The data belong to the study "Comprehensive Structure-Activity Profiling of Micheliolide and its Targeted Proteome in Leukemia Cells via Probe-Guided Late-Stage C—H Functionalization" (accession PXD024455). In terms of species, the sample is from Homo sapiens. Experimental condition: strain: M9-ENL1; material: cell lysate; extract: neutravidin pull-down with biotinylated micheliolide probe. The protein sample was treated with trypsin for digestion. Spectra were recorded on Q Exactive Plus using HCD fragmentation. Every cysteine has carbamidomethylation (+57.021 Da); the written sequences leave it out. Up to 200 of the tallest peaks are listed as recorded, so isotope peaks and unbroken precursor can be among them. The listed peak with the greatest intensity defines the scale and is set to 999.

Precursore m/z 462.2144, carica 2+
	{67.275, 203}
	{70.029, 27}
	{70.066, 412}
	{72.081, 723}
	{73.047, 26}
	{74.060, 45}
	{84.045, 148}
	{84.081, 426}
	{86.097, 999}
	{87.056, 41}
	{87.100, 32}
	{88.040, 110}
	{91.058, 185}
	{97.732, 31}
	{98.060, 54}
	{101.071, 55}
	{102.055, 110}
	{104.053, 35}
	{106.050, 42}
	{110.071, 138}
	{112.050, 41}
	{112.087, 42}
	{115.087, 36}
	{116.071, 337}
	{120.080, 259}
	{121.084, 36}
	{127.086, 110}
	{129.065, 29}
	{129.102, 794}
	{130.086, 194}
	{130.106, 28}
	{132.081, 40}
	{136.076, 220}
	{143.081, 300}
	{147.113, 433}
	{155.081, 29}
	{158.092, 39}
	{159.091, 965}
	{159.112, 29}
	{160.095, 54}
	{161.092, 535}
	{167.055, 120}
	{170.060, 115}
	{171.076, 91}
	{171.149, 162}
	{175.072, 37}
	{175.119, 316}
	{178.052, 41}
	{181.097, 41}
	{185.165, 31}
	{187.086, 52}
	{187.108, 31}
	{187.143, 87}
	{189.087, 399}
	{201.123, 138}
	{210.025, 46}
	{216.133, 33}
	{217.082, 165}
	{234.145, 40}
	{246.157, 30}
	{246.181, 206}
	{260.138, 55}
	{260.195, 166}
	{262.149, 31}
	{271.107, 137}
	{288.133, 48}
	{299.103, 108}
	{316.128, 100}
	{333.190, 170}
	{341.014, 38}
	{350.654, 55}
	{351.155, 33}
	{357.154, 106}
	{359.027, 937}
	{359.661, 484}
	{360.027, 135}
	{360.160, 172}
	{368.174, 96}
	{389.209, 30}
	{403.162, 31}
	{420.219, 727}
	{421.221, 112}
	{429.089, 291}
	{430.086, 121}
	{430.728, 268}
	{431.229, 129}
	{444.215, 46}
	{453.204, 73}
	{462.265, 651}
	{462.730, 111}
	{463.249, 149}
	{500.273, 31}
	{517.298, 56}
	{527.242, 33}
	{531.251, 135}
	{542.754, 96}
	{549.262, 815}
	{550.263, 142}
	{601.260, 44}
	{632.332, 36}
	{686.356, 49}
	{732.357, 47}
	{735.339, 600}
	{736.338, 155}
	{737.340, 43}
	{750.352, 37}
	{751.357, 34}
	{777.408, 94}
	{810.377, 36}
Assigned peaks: y1 +R at 175.12, y2 +S at 262.15, y3 +A at 333.19, y4 +S at 420.22, y5 +E at 549.26, y6 +W at 735.34, y6^2+ at 368.17, b2 +ST at 189.09, y1-NH3 at 158.09, y5-H2O at 531.25, y6-NH3^2+ at 359.66, b2-H2O at 171.08, b3-H2O at 357.15, a2 at 161.09, parent-H2O^2+ at 453.20, internal WES at 403.16, imm T at 74.06, imm E-H2O at 84.05, imm E at 102.06, imm R-NH3 at 112.09, imm W at 159.09, imm W isotope at 160.10, y6-NH3^2+ isotope at 360.16, y4 isotope at 421.22, y5 isotope at 550.26, y6 isotope at 736.34, y6 2nd isotope at 737.34
Likeliest peptide: STWESASR
Match confidence: near certain
Competing matches: -
Modifications: none
Monoisotopic mass: 922.4145 Da
Matched intensity: 36%
Bonds covered: 6 of 7
From protein: WD repeat- and FYVE domain-containing protein 4 (WDFY4, Q6ZS81)
Organism: Homo sapiens
Order not shown by the fragments: S1-T2